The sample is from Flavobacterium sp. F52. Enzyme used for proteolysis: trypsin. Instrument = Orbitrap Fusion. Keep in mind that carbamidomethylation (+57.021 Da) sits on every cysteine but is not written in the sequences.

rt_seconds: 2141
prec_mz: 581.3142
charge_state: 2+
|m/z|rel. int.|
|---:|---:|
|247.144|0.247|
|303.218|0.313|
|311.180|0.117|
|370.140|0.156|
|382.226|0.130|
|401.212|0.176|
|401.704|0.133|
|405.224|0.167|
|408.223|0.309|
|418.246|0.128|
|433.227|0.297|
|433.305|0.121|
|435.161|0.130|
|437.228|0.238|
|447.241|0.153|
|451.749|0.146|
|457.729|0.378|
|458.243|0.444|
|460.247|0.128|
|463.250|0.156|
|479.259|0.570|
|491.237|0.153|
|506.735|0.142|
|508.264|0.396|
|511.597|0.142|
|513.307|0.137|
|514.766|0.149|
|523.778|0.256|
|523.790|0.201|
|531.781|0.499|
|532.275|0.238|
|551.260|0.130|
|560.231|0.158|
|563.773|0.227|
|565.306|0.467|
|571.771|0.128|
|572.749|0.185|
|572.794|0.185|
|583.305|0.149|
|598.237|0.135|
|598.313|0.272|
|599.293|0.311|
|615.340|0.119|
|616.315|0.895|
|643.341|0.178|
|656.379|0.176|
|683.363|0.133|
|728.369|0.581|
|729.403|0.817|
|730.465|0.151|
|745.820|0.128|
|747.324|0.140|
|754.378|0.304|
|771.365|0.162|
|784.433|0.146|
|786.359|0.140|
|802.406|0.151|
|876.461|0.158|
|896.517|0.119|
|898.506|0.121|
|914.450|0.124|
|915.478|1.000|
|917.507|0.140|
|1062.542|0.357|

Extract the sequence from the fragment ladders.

In neutral form, the 2+ precursor at m/z 581.3142 has a mass of 1160.614 Da.

The y series goes from the C-terminus, and its starting value is water plus a proton (19.018):
y 408.223: +389.205 = a gap (residues unknown)
y 479.259: +71.036 = A
y 616.315: +137.056 = H
y 729.403: +113.088 = L/I
y 915.478: +186.075 = W
y 1062.542: +147.064 = F
Last y ion to MH+: 99.08 = V

With a proton (1.007) as the starting point, the b ladder from the N-terminus reads:
b2 247.144: +246.137 = tentatively F + V, order unknown
b3 433.227: +186.083 = W
b5 683.363: +250.136 = tentatively H + L/I, order unknown

That gives VFWLHA[gap 389.205]; these steps do not settle the rest. Leu and Ile weigh the same, so both are written L.

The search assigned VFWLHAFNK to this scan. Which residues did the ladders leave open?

389.205 = FNK (calculated 389.206)
Whole peptide: calculated 1160.613 Da, measured 1160.614.

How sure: secure
Labelled peaks: 408.223: y3, 479.259: y4, 616.315: y5, 729.403: y6, 915.478: y7, 458.243: y7²⁺, 1062.542: y8, 531.781: y8²⁺, 247.144: b2, 433.227: b3, 683.363: b5, 508.264: b8²⁺, 599.293: y5-NH3, 405.224: a3, 572.794: precursor-NH3²⁺, 437.228: internal WLH